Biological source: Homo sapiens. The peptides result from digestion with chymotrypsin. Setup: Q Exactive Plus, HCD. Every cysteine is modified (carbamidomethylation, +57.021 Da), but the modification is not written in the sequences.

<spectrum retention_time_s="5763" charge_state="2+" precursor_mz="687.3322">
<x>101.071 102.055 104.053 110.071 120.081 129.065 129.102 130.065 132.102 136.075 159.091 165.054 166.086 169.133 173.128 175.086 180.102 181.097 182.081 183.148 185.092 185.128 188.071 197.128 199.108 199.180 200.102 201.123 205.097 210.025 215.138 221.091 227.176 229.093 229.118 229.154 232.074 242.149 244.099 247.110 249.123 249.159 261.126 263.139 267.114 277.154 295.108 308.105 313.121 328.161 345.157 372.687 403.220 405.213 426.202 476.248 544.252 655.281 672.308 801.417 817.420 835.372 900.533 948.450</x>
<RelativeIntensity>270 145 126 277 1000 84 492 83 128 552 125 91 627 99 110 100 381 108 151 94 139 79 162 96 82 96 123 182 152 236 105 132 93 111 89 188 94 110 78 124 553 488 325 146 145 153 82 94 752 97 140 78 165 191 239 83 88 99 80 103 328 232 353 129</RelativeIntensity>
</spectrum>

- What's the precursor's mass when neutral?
  It is 1372.650 Da, since (m/z − 1.00728) × 2 gives that value.

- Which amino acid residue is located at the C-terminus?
  It is phenylalanine (F).

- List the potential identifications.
  YIQAQCAIIM(ox)F, probability 0.99

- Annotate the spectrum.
  - 101.07: imm Q
- 104.05: imm M
- 120.08: imm F
- 136.08: imm Y
- 166.09: y1
- 249.12: y2-CH4SO
- 249.16: a2
- 277.15: b2
- 295.11: y2-H2O
- 313.12: y2
- 328.16: int QAQ
- 345.16: int CAI
- 405.21: b3
- 426.20: y3
- 476.25: b4
- 835.37: b7
- 948.45: b8

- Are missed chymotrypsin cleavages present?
  Cleavage did not occur after Y1; the total is 1.

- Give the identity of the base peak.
  m/z 120.081 is labelled imm F, which refers to the immonium ion of phenylalanine.

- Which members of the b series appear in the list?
  b2, b3, b4, b7 and b8.

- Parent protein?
  GTP-binding nuclear protein Ran (RAN, P62826), residues 80 to 90.